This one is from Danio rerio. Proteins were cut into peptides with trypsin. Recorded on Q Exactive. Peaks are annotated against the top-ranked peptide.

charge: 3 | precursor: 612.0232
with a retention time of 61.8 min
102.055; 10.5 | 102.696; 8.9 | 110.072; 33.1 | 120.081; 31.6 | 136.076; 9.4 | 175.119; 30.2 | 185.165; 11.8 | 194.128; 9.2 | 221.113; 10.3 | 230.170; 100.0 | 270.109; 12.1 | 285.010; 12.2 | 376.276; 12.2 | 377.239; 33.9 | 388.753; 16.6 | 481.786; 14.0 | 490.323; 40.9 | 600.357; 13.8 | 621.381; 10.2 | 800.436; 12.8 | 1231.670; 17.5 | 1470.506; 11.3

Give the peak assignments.
175.12  y1
388.75  y4²⁺
481.79  y6²⁺
1231.67  y9
377.24  b1
490.32  b2
270.11  internal-GPD
102.06  E immonium
120.08  F immonium
230.17  cleaved tag

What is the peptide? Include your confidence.
(+229.16)-FLIGPDGEPFK(+229.16)R, probability 99%

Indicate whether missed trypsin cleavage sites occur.
The peptide has 1, after K11.

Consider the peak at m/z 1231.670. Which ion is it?
The peak at m/z 1231.670 belongs to y9, i.e. the last 9 residues (GPDGEPFKR), charge 1+.